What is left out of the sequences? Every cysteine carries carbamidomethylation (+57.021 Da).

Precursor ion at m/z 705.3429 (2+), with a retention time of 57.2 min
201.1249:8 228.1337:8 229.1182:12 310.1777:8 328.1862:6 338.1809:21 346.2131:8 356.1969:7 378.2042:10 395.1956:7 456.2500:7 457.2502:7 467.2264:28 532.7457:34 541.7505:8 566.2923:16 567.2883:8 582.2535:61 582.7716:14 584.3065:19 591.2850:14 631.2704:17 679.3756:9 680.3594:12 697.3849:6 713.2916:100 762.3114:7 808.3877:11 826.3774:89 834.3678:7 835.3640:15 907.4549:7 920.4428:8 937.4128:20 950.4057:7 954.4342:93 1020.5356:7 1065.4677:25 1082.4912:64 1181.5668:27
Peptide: EVVQQLMDEYR 0.99
Matched intensity: 84%
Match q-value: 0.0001
Precursor neutral mass: 1408.671 Da
Order not fixed by the main ion series: E1-V2, Y10-R11
Annotation: a2 201.1249; int. VQ 228.1337; b2 229.1182; b3-H2O 310.1777; b3 328.1862; y2 338.1809; b4 456.2500; y3 467.2264; y8-H2O++ 532.7457; y8++ 541.7505; b5-H2O 566.2923; y4 582.2535; y9-NH3++ 582.7716; b5 584.3065; y9++ 591.2850; b6-H2O 679.3756; b6-NH3 680.3594; b6 697.3849; y5 713.2916; y6 826.3774; y7-NH3 937.4128; y7 954.4342; y8-NH3 1065.4677; y8 1082.4912; y9 1181.5668

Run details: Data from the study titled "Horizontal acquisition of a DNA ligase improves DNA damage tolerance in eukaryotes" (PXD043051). The analysed material came from Adineta vaga. The sample: material: whole animal soluble protein extract. Protein digestion was performed with trypsin. Note that the instrument was timsTOF Pro.